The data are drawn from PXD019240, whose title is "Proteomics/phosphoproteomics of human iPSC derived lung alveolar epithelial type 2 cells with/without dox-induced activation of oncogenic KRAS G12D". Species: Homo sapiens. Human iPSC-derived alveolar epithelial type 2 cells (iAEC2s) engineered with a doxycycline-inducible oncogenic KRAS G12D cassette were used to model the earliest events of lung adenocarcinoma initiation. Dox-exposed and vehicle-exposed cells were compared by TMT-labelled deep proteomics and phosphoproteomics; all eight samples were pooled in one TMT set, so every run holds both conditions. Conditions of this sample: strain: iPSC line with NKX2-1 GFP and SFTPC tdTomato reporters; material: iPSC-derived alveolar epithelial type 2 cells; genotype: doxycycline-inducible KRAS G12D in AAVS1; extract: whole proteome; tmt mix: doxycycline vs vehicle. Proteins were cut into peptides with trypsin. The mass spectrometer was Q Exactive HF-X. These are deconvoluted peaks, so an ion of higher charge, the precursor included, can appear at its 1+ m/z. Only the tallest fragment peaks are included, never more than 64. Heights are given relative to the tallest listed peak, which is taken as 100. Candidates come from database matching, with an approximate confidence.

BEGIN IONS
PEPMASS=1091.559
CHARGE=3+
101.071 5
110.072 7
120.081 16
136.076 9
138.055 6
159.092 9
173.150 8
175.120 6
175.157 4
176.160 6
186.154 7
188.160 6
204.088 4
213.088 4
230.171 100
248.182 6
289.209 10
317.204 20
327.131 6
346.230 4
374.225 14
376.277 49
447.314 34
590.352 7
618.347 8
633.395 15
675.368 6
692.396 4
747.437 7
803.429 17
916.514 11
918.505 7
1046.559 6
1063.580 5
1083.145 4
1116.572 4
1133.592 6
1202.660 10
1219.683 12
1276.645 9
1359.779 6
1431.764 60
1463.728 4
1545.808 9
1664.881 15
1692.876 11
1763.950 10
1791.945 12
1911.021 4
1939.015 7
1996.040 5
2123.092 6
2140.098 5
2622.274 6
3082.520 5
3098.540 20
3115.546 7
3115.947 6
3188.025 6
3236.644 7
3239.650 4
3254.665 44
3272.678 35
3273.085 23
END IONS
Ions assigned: -
Top hit: no confident match
Neutral mass: 3271.655 Da